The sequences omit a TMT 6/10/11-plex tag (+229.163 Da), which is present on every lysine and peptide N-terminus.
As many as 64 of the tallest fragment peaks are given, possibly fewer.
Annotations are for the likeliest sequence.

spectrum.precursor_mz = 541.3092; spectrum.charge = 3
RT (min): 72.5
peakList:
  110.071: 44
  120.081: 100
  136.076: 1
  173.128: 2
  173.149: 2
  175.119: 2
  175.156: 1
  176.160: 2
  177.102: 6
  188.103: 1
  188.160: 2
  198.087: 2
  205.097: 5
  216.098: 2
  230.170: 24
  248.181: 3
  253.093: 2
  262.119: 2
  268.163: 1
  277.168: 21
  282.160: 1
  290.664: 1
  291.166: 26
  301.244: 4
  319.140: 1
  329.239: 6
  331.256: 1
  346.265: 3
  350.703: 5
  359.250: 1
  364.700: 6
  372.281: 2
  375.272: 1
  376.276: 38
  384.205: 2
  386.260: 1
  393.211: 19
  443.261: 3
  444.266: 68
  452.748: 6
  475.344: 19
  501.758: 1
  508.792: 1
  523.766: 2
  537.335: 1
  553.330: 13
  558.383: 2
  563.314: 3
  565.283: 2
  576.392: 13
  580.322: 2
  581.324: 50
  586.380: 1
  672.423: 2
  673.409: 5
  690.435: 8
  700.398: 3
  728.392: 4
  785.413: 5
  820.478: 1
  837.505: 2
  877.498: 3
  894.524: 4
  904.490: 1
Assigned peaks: 110.071 H immonium | 120.081 F immonium | 177.102 internal FG-CO | 188.103 internal NT-CO | 198.087 internal NT-H2O | 205.097 internal FG | 216.098 internal NT | 230.170 intact tag | 253.093 internal DH | 262.119 internal FN | 282.160 b3-H2O 2+ | 291.166 b3 2+ | 301.244 a1 | 319.140 internal GFN | 329.239 b1 | 359.250 y1-NH3 | 364.700 b4 2+ | 376.276 y1 | 384.205 b5-H2O 2+ | 393.211 b5 2+ | 444.266 b2 | 475.344 y2 | 523.766 b7 2+ | 553.330 a3 | 558.383 y3-H2O | 563.314 b3-H2O | 565.283 b8-H2O 2+ | 576.392 y3 | 581.324 b3 | 672.423 y4-H2O | 673.409 y4-NH3 | 690.435 y4 | 700.398 a4 | 728.392 b4 | 785.413 b5 | 820.478 y5-NH3 | 837.505 y5 | 877.498 y6-NH3 | 894.524 y6
Peptide call: VDHFGFNTVK (confidence 99%)
Modified residues: only the fixed ones | Elemental formula: C70[13C]8H118N16[15N]2O19 | Theoretical neutral mass: 1620.9030 Da | Precursor error: +1.7 ppm | Intensity explained: 88% | Bonds covered: 9 of 9

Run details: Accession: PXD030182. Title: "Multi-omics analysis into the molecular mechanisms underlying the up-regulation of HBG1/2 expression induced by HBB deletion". Organism(s): Homo sapiens. The sample: strain: HUDEP2; material: cells; mixed conditions: wild type and HBB knockout. Proteins were digested with trypsin. The peptide ions were fragmented by HCD; the mass spectrometer was LTQ Orbitrap.